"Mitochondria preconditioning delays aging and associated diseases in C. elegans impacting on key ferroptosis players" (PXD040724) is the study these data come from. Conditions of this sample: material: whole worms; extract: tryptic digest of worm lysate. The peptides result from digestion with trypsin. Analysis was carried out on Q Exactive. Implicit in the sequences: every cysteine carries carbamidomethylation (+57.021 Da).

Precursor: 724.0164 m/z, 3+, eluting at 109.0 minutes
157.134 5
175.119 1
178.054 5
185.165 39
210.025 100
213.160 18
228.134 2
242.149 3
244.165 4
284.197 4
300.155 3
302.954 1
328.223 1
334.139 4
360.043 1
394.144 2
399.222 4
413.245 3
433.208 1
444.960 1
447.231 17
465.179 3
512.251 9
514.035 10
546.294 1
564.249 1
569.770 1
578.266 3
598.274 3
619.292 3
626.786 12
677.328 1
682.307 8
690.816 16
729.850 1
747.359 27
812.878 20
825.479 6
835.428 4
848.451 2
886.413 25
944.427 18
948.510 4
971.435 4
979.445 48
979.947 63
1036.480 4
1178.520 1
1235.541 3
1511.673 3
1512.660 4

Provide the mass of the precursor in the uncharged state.
The value is 2169.027 Da, the product of (m/z − 1.00728) and 3.

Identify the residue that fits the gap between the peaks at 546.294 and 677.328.
The gap is 131.034, which matches methionine (M), residue mass 131.040.

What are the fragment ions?
979.947 -> y19++ isotope, 979.445 -> y19++, 185.165 -> a2, 747.359 -> y15++, 886.413 -> y17++, 812.878 -> y16++, 213.160 -> b2, 447.231 -> y5, 690.816 -> y14++, 626.786 -> y13++, 512.251 -> y10++, 682.307 -> y14-NH3++, 334.139 -> internal ADF, 399.222 -> b4, 284.197 -> b3, 465.179 -> internal ADFM, 1235.541 -> y13-NH3, 598.274 -> y12++, 300.155 -> internal IAD, 242.149 -> internal IQ, 394.144 -> internal DFM, 175.119 -> y1, 1178.520 -> y12-NH3, 677.328 -> b6, 546.294 -> b5, 569.770 -> y11++

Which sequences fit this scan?
VIADFMIQGGDFTRGDGTGGR
Assignment confidence: 99%
Other possibilities: none

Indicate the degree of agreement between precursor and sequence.
Error 0.0 ppm vs. calculated m/z 724.0164.

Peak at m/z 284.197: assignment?
The ion at m/z 284.197 is b3, corresponding to the first 3 residues (VIA), charge 1+.